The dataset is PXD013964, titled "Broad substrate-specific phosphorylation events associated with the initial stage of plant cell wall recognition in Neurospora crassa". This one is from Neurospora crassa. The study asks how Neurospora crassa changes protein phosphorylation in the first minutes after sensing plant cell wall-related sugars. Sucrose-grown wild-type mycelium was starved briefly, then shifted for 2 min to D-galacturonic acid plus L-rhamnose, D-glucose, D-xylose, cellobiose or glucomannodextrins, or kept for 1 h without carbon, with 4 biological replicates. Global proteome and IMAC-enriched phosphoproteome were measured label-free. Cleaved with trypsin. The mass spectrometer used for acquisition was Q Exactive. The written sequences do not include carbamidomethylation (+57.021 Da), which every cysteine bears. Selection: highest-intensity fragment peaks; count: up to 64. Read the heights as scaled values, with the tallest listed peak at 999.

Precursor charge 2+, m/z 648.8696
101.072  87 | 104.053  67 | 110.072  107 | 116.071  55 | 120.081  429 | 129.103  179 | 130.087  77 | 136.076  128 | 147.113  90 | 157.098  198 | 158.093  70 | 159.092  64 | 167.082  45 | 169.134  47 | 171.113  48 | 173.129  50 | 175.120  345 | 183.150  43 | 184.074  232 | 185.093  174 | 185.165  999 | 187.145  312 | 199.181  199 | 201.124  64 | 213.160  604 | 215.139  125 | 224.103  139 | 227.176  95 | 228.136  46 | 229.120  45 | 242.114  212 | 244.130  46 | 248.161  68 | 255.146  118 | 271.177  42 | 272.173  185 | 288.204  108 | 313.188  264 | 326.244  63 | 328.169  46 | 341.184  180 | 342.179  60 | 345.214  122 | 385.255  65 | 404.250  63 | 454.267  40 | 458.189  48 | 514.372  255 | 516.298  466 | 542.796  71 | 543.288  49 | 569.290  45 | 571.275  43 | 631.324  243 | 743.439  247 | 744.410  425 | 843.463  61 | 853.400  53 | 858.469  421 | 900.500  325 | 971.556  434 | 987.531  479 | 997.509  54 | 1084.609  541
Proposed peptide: LVPSGVLDMIPR
Est. probability: 0.99
Modified residues: none
Molecular formula: C58H101N15O16S
Theoretical neutral mass: 1295.7271 Da
Error: -1.9 ppm
Neutral mass: 1295.725 Da
Order not shown by the fragments: L1-V2
Fragment assignments: imm M 104.05, int. GV-CO 129.10, int. GV 157.10, y1-NH3 158.09, int. PS-H2O 167.08, y1 175.12, int. PS 185.09, a2 185.17, int. LD-CO 201.12, b2 213.16, int. PSG-H2O 224.10, int. LD 229.12, int. PSG 242.11, int. SGV 244.13, y2-NH3 255.15, y2 272.17, int. VPSG 341.18, y3 385.26, b5 454.27, y4 516.30, y10++ 542.80, int. PSGVLD 569.29, y5 631.32, y6 744.41, y8 900.50, y9 987.53